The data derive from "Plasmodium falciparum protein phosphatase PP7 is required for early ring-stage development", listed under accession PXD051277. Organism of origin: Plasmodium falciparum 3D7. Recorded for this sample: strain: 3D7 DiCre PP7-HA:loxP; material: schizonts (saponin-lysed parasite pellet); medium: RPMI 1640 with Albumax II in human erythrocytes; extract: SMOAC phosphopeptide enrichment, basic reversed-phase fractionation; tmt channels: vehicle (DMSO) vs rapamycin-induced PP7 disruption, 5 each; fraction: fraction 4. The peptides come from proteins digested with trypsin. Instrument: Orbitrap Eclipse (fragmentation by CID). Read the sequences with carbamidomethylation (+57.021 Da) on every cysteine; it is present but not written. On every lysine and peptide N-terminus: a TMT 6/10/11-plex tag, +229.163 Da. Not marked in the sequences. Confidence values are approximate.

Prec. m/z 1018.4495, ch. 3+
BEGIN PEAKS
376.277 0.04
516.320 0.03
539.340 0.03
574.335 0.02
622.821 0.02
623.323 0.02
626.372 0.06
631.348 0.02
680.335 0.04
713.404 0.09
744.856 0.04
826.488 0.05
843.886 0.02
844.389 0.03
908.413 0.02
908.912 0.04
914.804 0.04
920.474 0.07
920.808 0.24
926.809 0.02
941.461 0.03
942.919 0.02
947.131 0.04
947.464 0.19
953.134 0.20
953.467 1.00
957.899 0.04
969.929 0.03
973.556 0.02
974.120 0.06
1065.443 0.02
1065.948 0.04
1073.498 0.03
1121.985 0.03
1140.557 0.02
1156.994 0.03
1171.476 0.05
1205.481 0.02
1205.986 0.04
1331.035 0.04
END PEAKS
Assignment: KIFS[Phospho]DDDES[Phospho]EES[Phospho]FLSSYK, 0.90
Mods: phosphorylation on S4, phosphorylation on S9 and phosphorylation on S12 | Precursor error: +0.4 ppm | Share of listed intensity explained: 28% | Bond coverage: 10 of 17 | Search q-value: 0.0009 | Protein match: MCL1 domain-containing protein, putative (PF3D7_1305000, Q8IER6) | Organism: Plasmodium falciparum | Order taken from the database: K1-D6, S9-E11
Marked peaks: 713.404 y4 | 626.372 y3 | 826.488 y5 | 908.912 b11-H3PO4^2+ isotope | 1205.986 b15-NH3^2+ | 1065.948 b13-H3PO4^2+ isotope | 744.856 b8^2+ | 376.277 y1 | 680.335 b7^2+ | 1331.035 b17-NH3^2+ | 1121.985 b14-H3PO4^2+ | 516.320 b5-H3PO4^2+ | 844.389 b10-H3PO4^2+ isotope | 539.340 y2 | 623.323 b6^2+ isotope | 1205.481 b15-H2O^2+ | 622.821 b6^2+ | 973.556 y6 | 1140.557 y7 | 843.886 b10-H3PO4^2+ | 1065.443 b13-H3PO4^2+ | 631.348 b7-H3PO4^2+ | 908.413 b11-H3PO4^2+